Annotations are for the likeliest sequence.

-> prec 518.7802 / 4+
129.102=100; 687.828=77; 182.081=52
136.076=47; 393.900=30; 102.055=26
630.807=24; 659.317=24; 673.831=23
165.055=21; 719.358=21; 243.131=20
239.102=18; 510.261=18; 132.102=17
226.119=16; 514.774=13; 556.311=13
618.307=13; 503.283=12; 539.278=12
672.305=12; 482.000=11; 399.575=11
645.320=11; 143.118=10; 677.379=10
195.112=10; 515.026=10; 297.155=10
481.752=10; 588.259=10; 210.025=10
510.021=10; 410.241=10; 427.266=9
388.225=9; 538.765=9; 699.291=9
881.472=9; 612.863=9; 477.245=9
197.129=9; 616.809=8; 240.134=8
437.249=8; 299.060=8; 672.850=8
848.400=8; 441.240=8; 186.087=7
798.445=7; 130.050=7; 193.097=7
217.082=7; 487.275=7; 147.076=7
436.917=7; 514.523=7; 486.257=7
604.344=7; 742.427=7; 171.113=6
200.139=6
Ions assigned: E immonium 102.055 | y1 132.102 | b2 200.139 | y2-H2O 243.131 | b3-NH3 297.155 | b4-NH3 410.241 | b4 427.266 | y4-NH3 486.257 | y4 503.283 | p-NH3++++ 514.523 | p-NH3++++ iso1 514.774 | p-NH3++++ iso2 515.026 | b5-NH3 539.278 | b5 556.311 | b11-NH3++ 604.344 | b11++ 612.863 | y5 618.307 | b12++ 677.379 | y6 719.358 | b7 798.445 | y7 848.400
Top candidate: KANLEKNKQGLETDNKEL, 99%
Modifications: none
Formula: C87H150N26O32
Calculated monoisotopic mass: 2071.0909 Da
Observed mass: 2071.092 Da
Stretches of unproven order: K1-A2, N3-L4, K6-N7, K8-L11, N15-E17

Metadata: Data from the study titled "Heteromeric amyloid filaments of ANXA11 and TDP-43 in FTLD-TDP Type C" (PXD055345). Sample species: Homo sapiens. Experimental condition: material: prefrontal cortex, sarkosyl-insoluble filament extract; clinical group: FTLD-TDP type C; extract: sarkosyl-insoluble, chymotrypsin digest; fraction: 1. Protease for the digest: chymotrypsin. Fragmentation by HCD; spectra measured on Q Exactive Plus.